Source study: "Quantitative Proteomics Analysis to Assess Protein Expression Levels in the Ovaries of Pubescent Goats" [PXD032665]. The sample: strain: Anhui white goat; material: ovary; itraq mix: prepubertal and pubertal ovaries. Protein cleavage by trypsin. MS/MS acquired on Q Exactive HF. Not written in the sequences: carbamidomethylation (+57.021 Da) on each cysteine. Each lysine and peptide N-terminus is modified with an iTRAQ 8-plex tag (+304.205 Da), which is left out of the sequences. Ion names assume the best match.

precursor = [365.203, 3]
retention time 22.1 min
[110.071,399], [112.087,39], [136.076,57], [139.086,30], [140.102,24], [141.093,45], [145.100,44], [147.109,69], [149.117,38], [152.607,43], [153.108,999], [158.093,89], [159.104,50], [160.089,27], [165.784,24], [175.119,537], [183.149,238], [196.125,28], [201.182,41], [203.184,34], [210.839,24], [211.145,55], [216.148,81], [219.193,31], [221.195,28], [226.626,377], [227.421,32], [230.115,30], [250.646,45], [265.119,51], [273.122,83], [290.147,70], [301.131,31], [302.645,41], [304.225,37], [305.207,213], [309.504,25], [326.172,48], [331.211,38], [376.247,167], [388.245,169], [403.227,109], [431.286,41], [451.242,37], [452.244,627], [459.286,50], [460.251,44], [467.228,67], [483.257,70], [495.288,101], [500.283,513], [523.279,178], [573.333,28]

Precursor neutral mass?
Taking the proton mass 1.00728 off the m/z and then multiplying by 3 gives 1092.587 Da.

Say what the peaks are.
112.09  imm R-NH3
158.09  y1-NH3
175.12  y1
250.65  y4++
273.12  y2-NH3
290.15  y2
326.17  int PID
403.23  y3
452.24  b1
459.29  b2-CH4SO
483.26  y4-NH3
495.29  a2
500.28  y4
523.28  b2

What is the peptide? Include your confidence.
{"M(+15.99)AAPIDR": 0.99}

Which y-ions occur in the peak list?
y1, y2, y3 and y4.

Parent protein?
RRM domain-containing protein (A0A8C2P474), residues 523 to 529; it is shared, with other genes numbering 3.